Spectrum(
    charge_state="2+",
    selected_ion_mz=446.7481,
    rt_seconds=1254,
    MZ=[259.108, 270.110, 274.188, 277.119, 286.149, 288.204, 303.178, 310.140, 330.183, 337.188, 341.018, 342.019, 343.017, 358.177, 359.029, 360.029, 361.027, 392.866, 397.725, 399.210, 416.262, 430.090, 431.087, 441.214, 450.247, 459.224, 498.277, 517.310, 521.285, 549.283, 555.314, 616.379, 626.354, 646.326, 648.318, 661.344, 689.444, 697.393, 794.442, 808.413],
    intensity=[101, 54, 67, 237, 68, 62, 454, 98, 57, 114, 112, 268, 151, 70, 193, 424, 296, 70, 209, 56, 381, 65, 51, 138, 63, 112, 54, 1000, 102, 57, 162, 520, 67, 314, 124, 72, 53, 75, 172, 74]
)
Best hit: EFVTLAGR
How sure: 99%
PTMs: none
Precursor error: +0.3 ppm
Bonds covered: 4 of 7
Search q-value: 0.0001
Protein match: PilH (pilH, O30385)
Position in protein: 109-116
Taxon: Myxococcus xanthus
Precursor neutral mass: 891.482 Da
Stretches of unproven order: E1-F2, A6-R8
Peaks accounted for: 517.310 (y5), 616.379 (y6), 303.178 (y3), 416.262 (y4), 277.119 (b2), 459.224 (b4-H2O), 259.108 (b2-H2O), 358.177 (b3-H2O), 286.149 (y3-NH3)

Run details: Species: Myxococcus xanthus DK 1622. Enzyme: trypsin. Acquisition: HCD on Orbitrap Exploris 480.